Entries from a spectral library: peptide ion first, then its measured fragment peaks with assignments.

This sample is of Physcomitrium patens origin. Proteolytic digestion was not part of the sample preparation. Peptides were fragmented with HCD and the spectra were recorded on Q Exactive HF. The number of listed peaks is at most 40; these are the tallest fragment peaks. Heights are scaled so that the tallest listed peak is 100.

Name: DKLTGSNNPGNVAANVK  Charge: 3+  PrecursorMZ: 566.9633
147.11  8.84 y1, 178.20  22.90, 186.12  7.60, 226.12  18.62 b2-18, 244.13  16.99 b2
246.18  7.23 y2, 269.12  19.36 internal NPG, 339.20  11.82 b3-18, 357.21  16.66 b3, 360.22  9.43 y3
407.19  7.73 b8-17^2, 415.70  11.72 b8^2, 426.73  19.58 y9-17^2, 431.26  25.56 y4, 435.25  90.87 y9^2
458.26  10.36 b4, 475.24  16.85, 484.23  10.16 b10-17^2, 502.30  100.00 y5, 555.62  7.66
561.29  12.79 parent-17^3, 561.62  18.73 parent-17^3 isotope, 599.30  7.11 b12^2, 599.80  7.39 b12^2 isotope, 601.37  42.31 y6
602.32  8.36 b6, 646.35  9.64, 715.41  59.91 y7, 716.36  24.56 b7, 719.87  8.85 y15-17^2
733.38  8.05, 755.41  7.49 y8-17, 772.43  50.24 y8, 783.40  7.60, 785.38  9.19
813.38  24.78 b8-17, 830.40  69.97 b8, 852.46  18.57 y9-17, 869.49  74.66 y9, 1098.52  13.16 b11
Reliability: high

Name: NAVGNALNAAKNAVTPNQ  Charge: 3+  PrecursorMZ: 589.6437
147.08  22.75 y1, 158.09  31.13 a2, 178.20  5.70, 186.09  39.65 b2, 190.05  19.70
202.11  6.19, 212.10  37.11 internal PN, 229.15  10.31, 230.11  9.76, 243.11  8.33 y2-18
244.09  9.80 y2-17, 261.12  18.52 y2, 268.13  7.16 b3-17, 285.16  41.09 b3, 324.12  8.82
341.15  47.02 y3-17, 342.18  6.45 b4, 358.17  100.00 y3, 442.19  6.27 y4-17, 459.22  28.91 y4
510.23  7.13 b6-17, 514.30  6.60, 527.26  8.97 b6, 569.80  7.90 b12^2, 570.30  8.41 b12^2 isotope
573.33  6.12, 585.34  5.97, 596.81  5.74 b13-17^2, 605.32  16.82 b13^2, 623.32  5.77 b7-17
770.42  5.87, 871.47  6.41 y8, 876.02  8.37, 925.49  8.08, 1024.55  10.98 b11
1108.58  7.19, 1125.60  17.35, 1127.59  6.08 y11, 1209.64  6.12 b13, 1224.67  6.83
Reliability: high